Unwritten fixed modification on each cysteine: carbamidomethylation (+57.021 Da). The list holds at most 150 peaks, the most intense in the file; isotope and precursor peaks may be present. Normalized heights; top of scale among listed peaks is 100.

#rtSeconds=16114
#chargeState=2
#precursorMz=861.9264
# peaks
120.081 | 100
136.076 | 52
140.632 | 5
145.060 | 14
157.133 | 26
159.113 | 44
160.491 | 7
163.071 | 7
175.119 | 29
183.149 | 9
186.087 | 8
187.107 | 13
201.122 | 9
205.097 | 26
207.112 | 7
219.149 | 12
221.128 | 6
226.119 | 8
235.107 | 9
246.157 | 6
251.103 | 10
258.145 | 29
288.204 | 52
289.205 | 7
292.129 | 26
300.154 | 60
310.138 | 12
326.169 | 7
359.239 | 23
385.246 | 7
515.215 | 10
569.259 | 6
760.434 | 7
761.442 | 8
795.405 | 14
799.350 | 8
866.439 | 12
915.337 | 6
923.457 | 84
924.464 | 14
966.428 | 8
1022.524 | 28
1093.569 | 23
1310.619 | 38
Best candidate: ALDIGCAVGASSFDLAR
Certainty: 99%
Molecular formula: C73H119N21O25S; Calculated mass: 1721.8407 Da; Precursor error: -1.4 ppm; Matched intensity: 53%; Cleavages seen: 10 of 16; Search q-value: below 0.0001; Source protein: Methyltransferase type 11 domain-containing protein (TRIADDRAFT_57054, B3S0H9); Order not shown by the fragments: A1-D3, G5-C6, S11-D14
Marked peaks: 120.081 = F immonium, 157.133 = a2, 175.119 = y1, 207.112 = internal-SF-CO, 235.107 = internal-SF, 246.157 = y2, 300.154 = b3, 359.239 = y3, 795.405 = y7, 866.439 = y8, 923.457 = y9, 924.464 = y9 isotope, 1022.524 = y10, 1093.569 = y11, 1310.619 = y13

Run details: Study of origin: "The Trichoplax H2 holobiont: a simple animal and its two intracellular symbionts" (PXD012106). Source organism: Trichoplax sp. H2. Experimental condition: material: whole animals. The digestion used trypsin. MS2 spectra: HCD, acquired on Q Exactive.